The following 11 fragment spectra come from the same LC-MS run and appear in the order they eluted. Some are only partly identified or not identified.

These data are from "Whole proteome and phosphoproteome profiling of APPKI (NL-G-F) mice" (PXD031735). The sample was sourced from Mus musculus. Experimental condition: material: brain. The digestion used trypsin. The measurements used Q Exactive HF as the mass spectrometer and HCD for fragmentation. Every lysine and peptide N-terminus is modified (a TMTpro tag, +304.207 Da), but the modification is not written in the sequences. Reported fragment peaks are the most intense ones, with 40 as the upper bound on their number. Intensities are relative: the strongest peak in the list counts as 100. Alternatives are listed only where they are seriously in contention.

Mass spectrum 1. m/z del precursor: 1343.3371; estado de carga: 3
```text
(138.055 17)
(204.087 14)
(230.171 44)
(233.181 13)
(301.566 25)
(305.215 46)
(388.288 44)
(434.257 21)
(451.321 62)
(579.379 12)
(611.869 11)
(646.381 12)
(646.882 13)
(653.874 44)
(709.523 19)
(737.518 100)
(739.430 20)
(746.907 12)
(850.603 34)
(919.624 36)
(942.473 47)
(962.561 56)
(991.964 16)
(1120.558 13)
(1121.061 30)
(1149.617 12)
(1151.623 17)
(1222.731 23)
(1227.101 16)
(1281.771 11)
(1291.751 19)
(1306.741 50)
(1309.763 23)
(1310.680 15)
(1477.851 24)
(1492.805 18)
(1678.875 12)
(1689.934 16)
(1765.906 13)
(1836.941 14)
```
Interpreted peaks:
451.321: y1 +K
579.379: y2 +Q
962.561: y6
1306.741: y9 +TSR
653.874: y9²⁺
1492.805: y11 +AD
746.907: y11²⁺
1678.875: y13 +GE
1765.906: y14 +S
1836.941: y15 +A
1120.558: y20²⁺
737.518: b1 +K
850.603: b2 +L
919.624: b3-H3PO4
1222.731: b6-H3PO4
611.869: b6-H3PO4²⁺
1309.763: b7-H3PO4
1477.851: b9-H3PO4
739.430: b9-H3PO4²⁺
1689.934: b11-H3PO4
709.523: a1
305.215: tag ion
1121.061: y20²⁺ M+1
Best match: KLS[+79.9663]SSESPAPDTGSSAASGEADTSRPGTQQK via the M+1 peak - low; alternatively KLSSS[+79.9663]ESPAPDTGSSAASGEADTSRPGTQQK via the M+1 peak - very low; alternatively KLSS[+79.9663]SESPAPDTGSSAASGEADTSRPGTQQK via the M+1 peak - very low; alternatively KLSSSES[+79.9663]PAPDTGSSAASGEADTSRPGTQQK via the M+1 peak - very low

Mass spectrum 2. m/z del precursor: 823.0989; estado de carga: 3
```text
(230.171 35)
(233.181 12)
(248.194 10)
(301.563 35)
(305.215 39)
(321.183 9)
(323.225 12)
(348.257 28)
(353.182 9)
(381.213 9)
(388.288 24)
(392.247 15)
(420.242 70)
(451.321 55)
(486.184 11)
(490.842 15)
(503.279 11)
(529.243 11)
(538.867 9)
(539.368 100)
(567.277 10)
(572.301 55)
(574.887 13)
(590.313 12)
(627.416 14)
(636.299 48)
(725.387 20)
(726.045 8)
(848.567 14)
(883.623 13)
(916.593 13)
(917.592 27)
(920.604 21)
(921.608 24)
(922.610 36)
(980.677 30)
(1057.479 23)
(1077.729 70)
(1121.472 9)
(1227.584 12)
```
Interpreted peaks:
451.321: y1 +K
883.623: y2 +K
980.677: y3 +P
490.842: y3²⁺
1077.729: y4 +P
539.368: y4²⁺
574.887: y5²⁺ +A
420.242: b1 +D
567.277: b2 +M[+15.9949]
503.279: b2-CH4SO
636.299: b3-H3PO4
1121.472: b8-H3PO4
392.247: a1
486.184: internal PSEGD
627.416: internal PPK
305.215: tag ion
Best match: DM[+15.9949]S[+79.9663]PSEGDVAPPKK via the M+1 peak - fairly high; alternatively DM[+15.9949]SPS[+79.9663]EGDVAPPKK via the M+1 peak - very low

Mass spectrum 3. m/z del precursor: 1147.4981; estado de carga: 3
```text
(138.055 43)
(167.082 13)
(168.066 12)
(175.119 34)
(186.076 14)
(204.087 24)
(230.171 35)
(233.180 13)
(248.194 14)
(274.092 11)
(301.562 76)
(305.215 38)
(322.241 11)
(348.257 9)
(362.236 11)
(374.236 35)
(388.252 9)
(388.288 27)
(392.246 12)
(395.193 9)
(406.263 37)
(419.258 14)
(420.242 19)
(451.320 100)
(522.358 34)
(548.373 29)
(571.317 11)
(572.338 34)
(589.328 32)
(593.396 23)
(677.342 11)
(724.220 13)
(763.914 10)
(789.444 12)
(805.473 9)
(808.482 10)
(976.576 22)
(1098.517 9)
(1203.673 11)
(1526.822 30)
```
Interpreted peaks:
451.320: y1 +K
522.358: y2 +A
593.396: y3 +A
419.258: b1 +N
589.328: b3-H3PO4
395.193: internal PPAE
305.215: tag ion
Best match: NST[+79.9663]PS[+79.9663]EPDSGQGPPAEEEEGEEEAAK via the M+1 peak - low; alternatively NS[+79.9663]TPS[+79.9663]EPDSGQGPPAEEEEGEEEAAK via the M+1 peak - very low; alternatively NST[+79.9663]PSEPDS[+79.9663]GQGPPAEEEEGEEEAAK via the M+1 peak - very low

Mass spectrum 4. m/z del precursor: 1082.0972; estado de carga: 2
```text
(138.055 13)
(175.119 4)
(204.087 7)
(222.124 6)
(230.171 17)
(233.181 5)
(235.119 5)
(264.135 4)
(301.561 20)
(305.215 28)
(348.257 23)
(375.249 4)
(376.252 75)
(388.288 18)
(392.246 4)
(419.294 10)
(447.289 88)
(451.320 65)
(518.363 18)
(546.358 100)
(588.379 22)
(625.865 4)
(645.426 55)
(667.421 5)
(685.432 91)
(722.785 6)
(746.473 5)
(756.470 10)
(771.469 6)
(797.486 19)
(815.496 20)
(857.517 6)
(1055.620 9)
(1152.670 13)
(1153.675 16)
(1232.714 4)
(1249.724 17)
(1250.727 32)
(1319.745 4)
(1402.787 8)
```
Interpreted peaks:
451.320: y1 +K
588.379: y2 +H
685.432: y3 +P
756.470: y4 +A
857.517: y5 +T
1055.620: y7 +PT
1152.670: y8 +P
1249.724: y9 +P
376.252: b1 +A
447.289: b2 +A
546.358: b3 +V
645.426: b4 +V
746.473: b5 +T
667.421: y3-H2O
815.496: b6-H3PO4
348.257: a1
419.294: a2
518.363: a3
235.119: internal PH
305.215: tag ion
1153.675: y8 M+1
1250.727: y9 M+1
Best match: AAVVTS[+79.9663]PPPTTAPHK via the M+1 peak - high

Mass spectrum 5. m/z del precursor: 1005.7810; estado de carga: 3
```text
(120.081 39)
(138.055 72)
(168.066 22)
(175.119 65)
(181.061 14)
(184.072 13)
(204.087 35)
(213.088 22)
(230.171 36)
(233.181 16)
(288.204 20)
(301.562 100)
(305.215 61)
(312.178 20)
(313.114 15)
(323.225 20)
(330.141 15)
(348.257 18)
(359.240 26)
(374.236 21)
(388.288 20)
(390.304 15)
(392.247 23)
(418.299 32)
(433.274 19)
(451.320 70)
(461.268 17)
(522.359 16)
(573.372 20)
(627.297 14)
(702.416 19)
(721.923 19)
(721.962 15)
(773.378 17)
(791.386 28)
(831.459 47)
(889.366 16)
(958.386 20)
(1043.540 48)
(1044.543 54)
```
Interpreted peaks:
175.119: y1 +R
288.204: y2 +L
359.240: y3 +A
573.372: y5 +TL
702.416: y6 +E
831.459: y7 +E
1043.540: y9 +PD
392.247: b1 +S
889.366: b5
461.268: b2-H3PO4
791.386: b5-H3PO4
958.386: b6-H2O
330.141: internal SNQ
120.081: imm F
305.215: tag ion
1044.543: y9 M+1
Best match: SS[+79.9663]SNESFSSNQSADSAPDEETLALR via the M+2 peak - low; alternatively SSS[+79.9663]NESFSSNQSADSAPDEETLALR via the M+2 peak - very low; alternatively S[+79.9663]SSNESFSSNQSADSAPDEETLALR via the M+2 peak - very low

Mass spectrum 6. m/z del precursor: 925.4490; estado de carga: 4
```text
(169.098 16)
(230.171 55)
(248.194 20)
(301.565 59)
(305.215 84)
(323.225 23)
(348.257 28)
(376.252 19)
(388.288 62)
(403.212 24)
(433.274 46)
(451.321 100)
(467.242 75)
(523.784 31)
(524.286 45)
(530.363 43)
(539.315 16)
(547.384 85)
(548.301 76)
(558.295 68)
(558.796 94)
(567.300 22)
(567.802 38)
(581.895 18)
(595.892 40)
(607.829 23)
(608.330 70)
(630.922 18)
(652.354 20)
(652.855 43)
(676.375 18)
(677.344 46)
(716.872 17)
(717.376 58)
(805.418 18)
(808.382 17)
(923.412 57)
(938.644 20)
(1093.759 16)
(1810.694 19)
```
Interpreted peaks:
451.321: y1 +K
1093.759: y4 +PIK
547.384: y4²⁺
433.274: b1 +Q
548.301: b2 +D
677.344: b3 +E
808.382: b4 +M
923.412: b5 +D
581.895: y5-H3PO4²⁺
305.215: tag ion
Best match: QDEMDES[+79.9663]DDDLDDKPS[+79.9663]PIKK via the M+2 peak - fairly high

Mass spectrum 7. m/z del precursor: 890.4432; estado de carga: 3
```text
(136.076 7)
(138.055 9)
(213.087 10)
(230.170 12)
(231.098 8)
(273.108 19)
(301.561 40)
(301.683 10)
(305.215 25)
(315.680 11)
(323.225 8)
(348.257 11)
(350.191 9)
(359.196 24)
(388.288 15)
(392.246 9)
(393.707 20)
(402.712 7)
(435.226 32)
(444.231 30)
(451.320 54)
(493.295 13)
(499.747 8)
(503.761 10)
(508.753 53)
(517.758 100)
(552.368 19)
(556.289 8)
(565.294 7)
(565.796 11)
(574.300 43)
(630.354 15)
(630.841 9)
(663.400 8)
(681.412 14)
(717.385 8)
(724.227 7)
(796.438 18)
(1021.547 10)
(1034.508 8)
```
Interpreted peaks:
451.320: y1 +K
552.368: y2 +T
681.412: y3 +E
796.438: y4 +D
392.246: b1 +S
493.295: b2 +T
630.354: b3 +H
315.680: b3²⁺
717.385: b4 +S
359.196: b4²⁺
402.712: b5²⁺ +S
1034.508: b7 +TE
517.758: b7²⁺
574.300: b8²⁺ +L
630.841: b9²⁺ +L
663.400: y3-H2O
1021.547: y7-H3PO4
350.191: b4-H2O²⁺
393.707: b5-H2O²⁺
444.231: b6-H2O²⁺
508.753: b7-H2O²⁺
565.294: b8-H2O²⁺
213.087: internal TE-H2O
231.098: internal TE
305.215: tag ion
565.796: b8-H2O²⁺ M+1
Best match: STHSSTELLASMGS[+79.9663]VDETK via the M+1 peak - medium; alternatively STHSSTELLAS[+79.9663]MGSVDETK via the M+1 peak - very low

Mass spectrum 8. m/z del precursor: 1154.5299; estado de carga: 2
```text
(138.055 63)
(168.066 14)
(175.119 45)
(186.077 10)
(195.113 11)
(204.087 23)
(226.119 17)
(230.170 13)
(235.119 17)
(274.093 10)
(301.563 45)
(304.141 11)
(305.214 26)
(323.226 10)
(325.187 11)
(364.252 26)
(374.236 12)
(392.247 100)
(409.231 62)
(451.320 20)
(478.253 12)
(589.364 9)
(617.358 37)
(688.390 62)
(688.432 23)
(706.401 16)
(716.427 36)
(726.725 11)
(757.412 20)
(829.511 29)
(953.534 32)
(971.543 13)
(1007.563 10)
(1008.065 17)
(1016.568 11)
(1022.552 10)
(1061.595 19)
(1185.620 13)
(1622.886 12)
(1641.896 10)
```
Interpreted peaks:
175.119: y1 +R
409.231: y3 +PH
392.247: b1 +S
617.358: b3 +PQ
716.427: b4 +V
829.511: b5 +L
478.253: y4-H3PO4
688.390: y6-H3PO4
1061.595: b7-H3PO4
364.252: a1
589.364: a3
688.432: a4
226.119: internal PQ
235.119: internal PH
325.187: internal PQV
305.214: tag ion
Best match: SPQVLYS[+79.9663]PVS[+79.9663]PLS[+79.9663]PHR - low; alternatively SPQVLY[+79.9663]S[+79.9663]PVSPLS[+79.9663]PHR - low

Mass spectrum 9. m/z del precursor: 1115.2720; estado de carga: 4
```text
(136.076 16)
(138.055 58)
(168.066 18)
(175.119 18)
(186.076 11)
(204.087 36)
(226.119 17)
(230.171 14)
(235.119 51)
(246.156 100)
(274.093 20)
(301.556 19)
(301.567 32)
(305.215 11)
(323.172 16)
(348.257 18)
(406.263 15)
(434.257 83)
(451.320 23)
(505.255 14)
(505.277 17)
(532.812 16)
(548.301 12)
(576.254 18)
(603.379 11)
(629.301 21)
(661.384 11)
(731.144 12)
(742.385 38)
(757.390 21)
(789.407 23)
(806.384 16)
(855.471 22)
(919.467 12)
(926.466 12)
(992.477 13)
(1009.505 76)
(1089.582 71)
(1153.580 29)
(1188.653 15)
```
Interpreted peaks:
175.119: y1 +R
246.156: y2 +A
806.384: y7
919.467: y8 +I
1153.580: y10 +PH
434.257: b1 +E
789.407: b5
926.466: b6 +H
629.301: y6-CH4SO
742.385: y7-CH4SO
855.471: y8-CH4SO
1089.582: y10-CH4SO
1188.653: y11-CH4SO
1009.505: b7-H3PO4
505.255: b7-H3PO4²⁺
406.263: a1
323.172: internal PPQ
136.076: imm Y
305.215: tag ion
Best match: EPSGNHT[+79.9663]PPQLS[+79.9663]PSLSQSTYTTGGSLDVPHIIM[+15.9949]QGDAR via the M+2 peak - very low; alternatively EPSGNHT[+79.9663]PPQLSPSLSQSTYTTGGS[+79.9663]LDVPHIIM[+15.9949]QGDAR via the M+2 peak - very low; alternatively EPSGNHT[+79.9663]PPQLSPSLSQS[+79.9663]TYTTGGSLDVPHIIM[+15.9949]QGDAR via the M+2 peak - very low

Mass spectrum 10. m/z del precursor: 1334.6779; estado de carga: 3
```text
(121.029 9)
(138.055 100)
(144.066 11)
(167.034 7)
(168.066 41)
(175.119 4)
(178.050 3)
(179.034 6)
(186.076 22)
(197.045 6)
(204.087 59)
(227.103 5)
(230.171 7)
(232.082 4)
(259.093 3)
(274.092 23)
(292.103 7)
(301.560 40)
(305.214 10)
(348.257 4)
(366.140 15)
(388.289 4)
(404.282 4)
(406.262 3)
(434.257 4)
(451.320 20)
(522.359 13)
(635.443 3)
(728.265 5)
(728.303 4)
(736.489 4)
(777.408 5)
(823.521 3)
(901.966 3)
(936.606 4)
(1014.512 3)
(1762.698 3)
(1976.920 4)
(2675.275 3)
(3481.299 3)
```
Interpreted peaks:
451.320: y1 +K
522.359: y2 +A
635.443: y3 +I
736.489: y4 +T
823.521: y5 +S
936.606: y6 +I
406.262: b1 +T
777.408: b6
1014.512: b17²⁺
305.214: tag ion
Best match: TGAAGDSLARPEEELPEIENGQGS[+79.9663]AAEISTIAK via the M+2 peak - medium; alternatively TGAAGDSLARPEEELPEIEN[+0.9840]GQGS[+79.9663]AAEISTIAK via the M+1 peak - very low

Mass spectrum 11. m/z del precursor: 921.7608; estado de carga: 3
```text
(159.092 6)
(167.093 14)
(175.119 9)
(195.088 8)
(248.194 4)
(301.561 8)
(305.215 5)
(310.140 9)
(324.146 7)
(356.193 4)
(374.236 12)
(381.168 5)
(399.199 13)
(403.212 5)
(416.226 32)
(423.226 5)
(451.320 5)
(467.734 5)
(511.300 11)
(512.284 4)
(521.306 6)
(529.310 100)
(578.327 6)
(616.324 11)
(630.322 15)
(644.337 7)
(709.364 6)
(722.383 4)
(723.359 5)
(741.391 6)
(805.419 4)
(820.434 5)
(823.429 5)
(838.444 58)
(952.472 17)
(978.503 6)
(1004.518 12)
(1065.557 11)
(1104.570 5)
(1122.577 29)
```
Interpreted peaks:
175.119: y1 +R
416.226: y4 +PGS
529.310: y5 +I
644.337: y6 +D
741.391: y7 +P
838.444: y8 +P
399.199: y4-NH3
511.300: y5-H2O
512.284: y5-NH3
820.434: y8-H2O
521.306: b2-H3PO4
578.327: b3-H3PO4
722.383: b5-H3PO4
823.429: b6-H3PO4
952.472: b7-H3PO4
1065.557: b8-H3PO4
1122.577: b9-H3PO4
630.322: b10-H3PO4²⁺
723.359: b11-H3PO4²⁺
167.093: internal GH-CO
195.088: internal GH
310.140: internal PPD
324.146: internal HW
381.168: internal GHW
423.226: internal PPDI
159.092: imm W
305.215: tag ion
Best match: S[+79.9663]FGSGTELGHWVTT[+79.9663]PPDIPGSR via the M+1 peak - fairly high; alternatively S[+79.9663]FGSGTELGHWVT[+79.9663]TPPDIPGSR via the M+1 peak - very low